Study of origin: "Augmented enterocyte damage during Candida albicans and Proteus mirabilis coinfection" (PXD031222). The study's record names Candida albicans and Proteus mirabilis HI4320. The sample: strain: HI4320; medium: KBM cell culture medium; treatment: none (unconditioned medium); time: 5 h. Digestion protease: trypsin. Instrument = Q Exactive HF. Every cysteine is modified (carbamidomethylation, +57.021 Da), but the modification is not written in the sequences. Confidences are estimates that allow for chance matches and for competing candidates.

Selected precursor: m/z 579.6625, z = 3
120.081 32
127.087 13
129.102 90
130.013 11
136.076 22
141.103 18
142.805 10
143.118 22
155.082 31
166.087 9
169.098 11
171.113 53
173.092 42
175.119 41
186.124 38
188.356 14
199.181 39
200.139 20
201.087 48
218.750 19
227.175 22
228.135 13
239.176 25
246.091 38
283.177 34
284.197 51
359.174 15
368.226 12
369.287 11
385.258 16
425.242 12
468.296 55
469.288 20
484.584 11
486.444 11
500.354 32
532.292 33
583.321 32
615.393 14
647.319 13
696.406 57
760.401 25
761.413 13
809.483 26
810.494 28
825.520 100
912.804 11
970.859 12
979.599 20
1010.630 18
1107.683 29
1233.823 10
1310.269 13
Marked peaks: 175.119: y1; 500.354: y4; 615.393: y5; 825.520: y7; 1010.630: y9; 1107.683: y10; 469.288: y13³⁺; 201.087: b2; 468.296: y8-H2O²⁺; 173.092: a2; 283.177: int. PGK; 359.174: int. MNI
What it could be:
- AEMNIAPGKPLDVILR (90%)
PTMs: none | Chemical formula: C77H133N21O22S | Calculated monoisotopic mass: 1735.9655 Da | Error: +0.1 ppm | Bonds covered: 8 of 15 | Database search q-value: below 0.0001 | Source protein: Valine--tRNA ligase (valS, B4F2M9) | Position in protein: 823-838 | Residues whose order the peaks leave open: A1-E2, N4-A6, G8-K9, P10-L11, V13-L15
Probable co-eluting peptide: IGLLLDM[Oxidation]PLR, charge 2, m/z 578.84; its peaks: 171.113: b2; 284.197: b3; 385.258: y3; 532.292: y4; 647.319: y5; 760.401: y6